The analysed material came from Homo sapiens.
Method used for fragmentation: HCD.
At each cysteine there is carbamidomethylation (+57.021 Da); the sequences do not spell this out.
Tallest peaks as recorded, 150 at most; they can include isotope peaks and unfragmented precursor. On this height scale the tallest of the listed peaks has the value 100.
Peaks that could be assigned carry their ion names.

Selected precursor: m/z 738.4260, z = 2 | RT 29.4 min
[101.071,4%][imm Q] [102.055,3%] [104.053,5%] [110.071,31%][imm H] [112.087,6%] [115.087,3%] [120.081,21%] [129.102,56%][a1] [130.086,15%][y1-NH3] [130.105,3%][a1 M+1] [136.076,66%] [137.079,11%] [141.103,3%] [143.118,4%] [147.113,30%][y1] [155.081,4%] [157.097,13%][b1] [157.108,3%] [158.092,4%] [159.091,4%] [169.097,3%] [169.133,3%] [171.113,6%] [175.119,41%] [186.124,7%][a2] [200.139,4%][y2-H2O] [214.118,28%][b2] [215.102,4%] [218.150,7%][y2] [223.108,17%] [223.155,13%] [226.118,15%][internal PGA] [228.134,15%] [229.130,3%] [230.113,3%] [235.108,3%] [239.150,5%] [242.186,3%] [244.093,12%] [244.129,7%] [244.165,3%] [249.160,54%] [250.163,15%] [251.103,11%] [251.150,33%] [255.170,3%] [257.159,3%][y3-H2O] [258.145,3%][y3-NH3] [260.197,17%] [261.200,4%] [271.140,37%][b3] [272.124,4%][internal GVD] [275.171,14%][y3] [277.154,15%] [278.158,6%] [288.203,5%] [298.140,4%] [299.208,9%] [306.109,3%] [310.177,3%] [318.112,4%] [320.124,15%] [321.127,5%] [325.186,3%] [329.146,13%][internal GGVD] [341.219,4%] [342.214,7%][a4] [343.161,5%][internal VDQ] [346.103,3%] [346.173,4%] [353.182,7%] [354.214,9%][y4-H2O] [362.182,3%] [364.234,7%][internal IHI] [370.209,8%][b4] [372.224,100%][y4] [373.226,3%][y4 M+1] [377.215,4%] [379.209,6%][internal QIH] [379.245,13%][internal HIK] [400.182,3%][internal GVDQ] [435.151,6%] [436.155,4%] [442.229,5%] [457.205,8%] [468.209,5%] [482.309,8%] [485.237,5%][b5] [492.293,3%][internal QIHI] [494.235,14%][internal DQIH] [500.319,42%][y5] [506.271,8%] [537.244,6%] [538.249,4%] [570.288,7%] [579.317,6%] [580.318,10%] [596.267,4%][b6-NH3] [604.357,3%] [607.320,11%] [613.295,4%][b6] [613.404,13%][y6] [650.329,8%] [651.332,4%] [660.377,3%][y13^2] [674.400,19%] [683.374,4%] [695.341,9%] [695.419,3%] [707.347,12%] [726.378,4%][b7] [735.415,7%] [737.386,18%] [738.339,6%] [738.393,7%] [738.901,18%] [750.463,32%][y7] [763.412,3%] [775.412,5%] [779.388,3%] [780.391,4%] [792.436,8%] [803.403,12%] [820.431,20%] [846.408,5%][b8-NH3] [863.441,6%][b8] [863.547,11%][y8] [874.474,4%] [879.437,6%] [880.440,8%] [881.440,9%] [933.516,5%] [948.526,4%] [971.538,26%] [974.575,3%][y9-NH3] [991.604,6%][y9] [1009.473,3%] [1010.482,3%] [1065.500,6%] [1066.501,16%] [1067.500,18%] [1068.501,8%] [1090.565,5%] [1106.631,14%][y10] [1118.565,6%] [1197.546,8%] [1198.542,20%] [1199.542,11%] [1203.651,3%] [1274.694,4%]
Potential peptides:
- [+43.0058]-LGGVDQIHIKPGAK (99%)
Mods: carbamylation on the N-terminus
Formula: C65H110N20O19
Error: +8.0 ppm
Explained intensity: 40%
Cleavages seen: 13 of 13
Precursor neutral mass: 1474.837 Da
Residues the ladder does not order: none